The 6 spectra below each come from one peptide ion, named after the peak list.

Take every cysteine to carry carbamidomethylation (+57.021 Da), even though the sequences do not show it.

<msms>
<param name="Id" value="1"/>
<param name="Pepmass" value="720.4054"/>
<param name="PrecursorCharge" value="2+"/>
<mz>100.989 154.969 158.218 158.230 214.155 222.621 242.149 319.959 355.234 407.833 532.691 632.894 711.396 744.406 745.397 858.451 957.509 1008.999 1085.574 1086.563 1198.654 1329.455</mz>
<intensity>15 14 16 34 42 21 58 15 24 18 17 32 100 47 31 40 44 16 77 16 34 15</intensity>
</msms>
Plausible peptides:
* IQLQDAGRIAAQR	90%
Chemical formula: C60H106N22O19
Matched intensity: 52%
Cleavages seen: 3 of 12
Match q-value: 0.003
Neutral mass: 1438.796 Da
Residues whose order the peaks leave open: I1-Q2, D5-R13
Peak identities: 711.40 [precursor-H2O++], 1085.57 [y10+], 242.15 [b2+], 957.51 [y9+], 214.16 [a2+], 1198.65 [y11+], 355.23 [b3+]

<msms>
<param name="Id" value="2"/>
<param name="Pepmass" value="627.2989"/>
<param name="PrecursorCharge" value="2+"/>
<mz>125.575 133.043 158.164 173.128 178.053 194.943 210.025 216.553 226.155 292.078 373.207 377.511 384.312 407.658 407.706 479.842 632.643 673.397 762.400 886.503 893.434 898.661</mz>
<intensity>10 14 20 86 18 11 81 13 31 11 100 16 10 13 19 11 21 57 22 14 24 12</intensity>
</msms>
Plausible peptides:
* SLCMFEIPKE	90%
Chemical formula: C55H88N12O17S2
Matched intensity: 40%
Cleavages seen: 3 of 9
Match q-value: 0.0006
Neutral mass: 1252.583 Da
Residues whose order the peaks leave open: S1-C3, F5-I7, P8-E10
Peak identities: 373.21 [y3+], 173.13 [a2+], 893.43 [y7+], 762.40 [y6+], 133.04 [Imm-C(cam)]

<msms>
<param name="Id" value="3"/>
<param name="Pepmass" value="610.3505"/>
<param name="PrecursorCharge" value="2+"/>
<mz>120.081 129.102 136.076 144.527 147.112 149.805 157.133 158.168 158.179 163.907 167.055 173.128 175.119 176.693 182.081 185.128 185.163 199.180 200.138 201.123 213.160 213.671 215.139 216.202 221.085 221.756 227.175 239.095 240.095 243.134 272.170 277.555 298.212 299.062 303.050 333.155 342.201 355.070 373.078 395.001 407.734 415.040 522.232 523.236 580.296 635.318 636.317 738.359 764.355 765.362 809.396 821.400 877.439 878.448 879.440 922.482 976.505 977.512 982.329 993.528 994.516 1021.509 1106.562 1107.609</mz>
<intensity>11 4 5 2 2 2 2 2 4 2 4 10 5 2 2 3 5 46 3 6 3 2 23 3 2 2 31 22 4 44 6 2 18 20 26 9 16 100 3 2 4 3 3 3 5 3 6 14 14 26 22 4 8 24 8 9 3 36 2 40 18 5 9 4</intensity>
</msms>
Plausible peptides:
* ILALASFEVEK	99%
Chemical formula: C57H94N12O17
Matched intensity: 27%
Cleavages seen: 5 of 10
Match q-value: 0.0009
Neutral mass: 1218.686 Da
Residues whose order the peaks leave open: S6-E10
Peak identities: 199.18 [a2+], 993.53 [y9+], 227.18 [b2+], 809.40 [y7+], 298.21 [b3+], 738.36 [y6+], 120.08 [Imm-F], 922.48 [y8+], 129.10 [y1-H2O+], 976.51 [y9-NH3+], 147.11 [y1+]

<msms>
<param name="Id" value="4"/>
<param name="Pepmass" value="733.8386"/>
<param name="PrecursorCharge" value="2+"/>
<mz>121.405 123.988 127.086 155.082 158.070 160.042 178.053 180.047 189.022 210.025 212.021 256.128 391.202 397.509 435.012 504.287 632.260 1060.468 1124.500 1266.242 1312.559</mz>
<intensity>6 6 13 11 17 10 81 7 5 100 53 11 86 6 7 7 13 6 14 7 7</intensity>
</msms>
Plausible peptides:
* GPTSYYYMLPM(+15.99)K	90%
Chemical formula: C68H99N13O19S2
Matched intensity: 30%
Cleavages seen: 5 of 11
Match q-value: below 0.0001
Neutral mass: 1465.663 Da
Residues whose order the peaks leave open: G1-P2, Y5-M8, P10-K12
Peak identities: 391.20 [y3+], 1124.50 [y8+], 127.09 [a2+], 256.13 [b3+], 155.08 [b2+], 504.29 [y4+]

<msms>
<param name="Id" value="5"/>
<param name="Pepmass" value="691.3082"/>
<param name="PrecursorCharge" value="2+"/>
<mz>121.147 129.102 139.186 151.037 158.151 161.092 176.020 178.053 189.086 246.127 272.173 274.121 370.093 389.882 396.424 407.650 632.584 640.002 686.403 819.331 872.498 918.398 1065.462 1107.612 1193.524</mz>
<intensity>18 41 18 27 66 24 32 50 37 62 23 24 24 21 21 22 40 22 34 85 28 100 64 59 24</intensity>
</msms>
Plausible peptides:
* TSGAFVYDCSKF	90%
Chemical formula: C62H88N14O20S
Matched intensity: 35%
Cleavages seen: 4 of 11
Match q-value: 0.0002
Neutral mass: 1380.602 Da
Residues whose order the peaks leave open: T1-S2, G3-A4, Y7-F12
Peak identities: 918.40 [y7+], 819.33 [y6+], 1065.46 [y8+], 189.09 [b2+], 1193.52 [y10+], 161.09 [a2+]

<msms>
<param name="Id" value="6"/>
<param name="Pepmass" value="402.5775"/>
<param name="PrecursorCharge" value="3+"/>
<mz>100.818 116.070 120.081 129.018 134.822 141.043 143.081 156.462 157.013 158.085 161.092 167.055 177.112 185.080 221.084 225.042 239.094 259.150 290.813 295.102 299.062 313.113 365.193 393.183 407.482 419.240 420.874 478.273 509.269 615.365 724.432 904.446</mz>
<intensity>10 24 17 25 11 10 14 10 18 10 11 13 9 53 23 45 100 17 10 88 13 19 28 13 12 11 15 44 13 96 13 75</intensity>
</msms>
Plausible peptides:
* IHNLIPVMLR	90%
Chemical formula: C55H96N16O12S
Matched intensity: 20%
Cleavages seen: 4 of 9
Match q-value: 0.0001
Neutral mass: 1204.711 Da
Residues whose order the peaks leave open: I1-N3, P6-V7, M8-R10
Peak identities: 615.37 [y5+], 478.27 [b4+], 365.19 [b3+], 419.24 [y3+]

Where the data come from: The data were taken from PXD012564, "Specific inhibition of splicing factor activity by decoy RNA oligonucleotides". Source species: Homo sapiens. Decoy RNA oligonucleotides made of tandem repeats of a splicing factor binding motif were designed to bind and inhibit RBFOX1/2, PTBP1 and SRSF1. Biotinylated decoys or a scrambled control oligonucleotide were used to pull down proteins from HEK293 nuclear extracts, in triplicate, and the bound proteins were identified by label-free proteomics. The peptides result from digestion with trypsin. MS instrument: Q Exactive. Processing: isotope clusters collapsed and converted to charge 1; other peaks left as measured.